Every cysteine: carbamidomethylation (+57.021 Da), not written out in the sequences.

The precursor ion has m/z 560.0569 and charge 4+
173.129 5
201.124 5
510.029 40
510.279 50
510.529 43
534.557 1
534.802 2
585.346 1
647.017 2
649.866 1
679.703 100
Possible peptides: {"SLPQREDLEVELVEEKPVK": "60%"}
Peak annotations: 679.703 is y17^3, 510.279 is y17^4 13C, 510.529 is y17^4 13C2, 510.029 is y17^4, 201.124 is b2, 173.129 is a2, 649.866 is y11^2, 585.346 is y10^2

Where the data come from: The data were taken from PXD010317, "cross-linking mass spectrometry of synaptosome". The sample was sourced from Mus musculus. Sample conditions: run type: fraction series; strain: C57BL/6; material: cerebellum; extract: synaptosome fraction; treatment: DSSO cross-linking; fraction: SCX fraction 17. Cleaved with trypsin. The instrument was LTQ Orbitrap Elite, and the fragmentation method was CID.